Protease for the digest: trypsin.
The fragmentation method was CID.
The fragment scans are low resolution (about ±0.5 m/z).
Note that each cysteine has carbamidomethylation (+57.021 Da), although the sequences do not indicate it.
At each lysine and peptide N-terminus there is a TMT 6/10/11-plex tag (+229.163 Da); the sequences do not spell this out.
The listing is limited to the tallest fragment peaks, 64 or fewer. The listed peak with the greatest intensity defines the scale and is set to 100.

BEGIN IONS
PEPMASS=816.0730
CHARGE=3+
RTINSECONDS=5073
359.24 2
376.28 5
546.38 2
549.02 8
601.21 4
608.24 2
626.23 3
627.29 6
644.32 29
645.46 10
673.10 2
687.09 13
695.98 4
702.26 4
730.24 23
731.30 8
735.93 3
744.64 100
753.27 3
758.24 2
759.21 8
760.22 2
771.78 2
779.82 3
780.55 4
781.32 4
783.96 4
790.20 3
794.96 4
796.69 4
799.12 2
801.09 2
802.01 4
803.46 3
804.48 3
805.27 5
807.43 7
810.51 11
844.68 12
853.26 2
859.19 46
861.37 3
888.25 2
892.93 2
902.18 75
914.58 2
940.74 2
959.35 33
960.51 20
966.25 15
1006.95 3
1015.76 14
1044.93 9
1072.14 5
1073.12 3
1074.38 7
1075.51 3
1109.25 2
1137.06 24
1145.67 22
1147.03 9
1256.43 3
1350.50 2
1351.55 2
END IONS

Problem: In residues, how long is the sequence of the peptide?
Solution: Number of residues: 18.

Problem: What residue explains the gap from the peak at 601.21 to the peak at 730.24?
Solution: gap=129.03; residue=glutamate (E); residue mass=129.04

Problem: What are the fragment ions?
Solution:
m/z 744.64: b10++
m/z 902.18: b13++
m/z 859.19: y14++
m/z 959.35: y8
m/z 644.32: y5
m/z 730.24: b4
m/z 960.51: y8 isotope
m/z 966.25: b14++
m/z 1015.76: b15++
m/z 687.09: b9++
m/z 844.68: b12++
m/z 810.51: y13++
m/z 645.46: y5 isotope
m/z 1044.93: y17++
m/z 731.30: b4 isotope
m/z 759.21: y6
m/z 1074.38: y9
m/z 627.29: y5-NH3
m/z 1072.14: b16++
m/z 702.26: a4
m/z 601.21: b3
m/z 626.23: y5-H2O
m/z 779.82: b11++
m/z 1075.51: y9 isotope
m/z 1350.50: y11
m/z 888.25: y7
m/z 359.24: b1
m/z 760.22: y6 isotope
m/z 1351.55: y11 isotope

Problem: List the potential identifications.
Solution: {"ENQEPLRFEDAEDQVLER": "99%"}